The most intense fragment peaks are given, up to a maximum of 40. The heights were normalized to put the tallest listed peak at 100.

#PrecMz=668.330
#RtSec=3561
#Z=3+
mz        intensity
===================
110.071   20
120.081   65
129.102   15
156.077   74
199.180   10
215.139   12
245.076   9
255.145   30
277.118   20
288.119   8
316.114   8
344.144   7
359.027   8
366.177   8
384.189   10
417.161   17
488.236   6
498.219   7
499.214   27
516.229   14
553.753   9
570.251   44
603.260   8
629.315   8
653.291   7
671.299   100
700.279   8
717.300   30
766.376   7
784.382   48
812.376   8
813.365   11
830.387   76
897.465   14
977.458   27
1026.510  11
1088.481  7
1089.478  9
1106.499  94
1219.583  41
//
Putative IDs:
  KSEEENLFEIITADEVH | probable
Modified residues: none
Chemical formula: C87H135N21O33
Intensity explained: 93%
Bond coverage: 12 of 16
Protein: Pleckstrin (PLEK, P08567)
Order not shown by the fragments: K1-E5
Peak identities:
y1	156.077
y2	255.145
y3	384.189
y4	499.214
y5	570.251
y6	671.299
y7	784.382
y8	897.465
y9	1026.510
b5	603.260
b6	717.300
b7	830.387
b8	977.458
b9	1106.499
b9^2	553.753
b10	1219.583
y3-H2O	366.177
y6-H2O	653.291
y7-H2O	766.376
b6-NH3	700.279
b7-H2O	812.376
b7-NH3	813.365
b9-H2O	1088.481
b9-NH3	1089.478
int. IT	215.139
int. DE	245.076
int. FE	277.118
int. TAD	288.119
int. ADE	316.114
int. DEV	344.144
int. TADE	417.161
imm(H)	110.071
imm(F)	120.081

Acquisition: Sampled organism(s): Homo sapiens. Fragmentation type: HCD.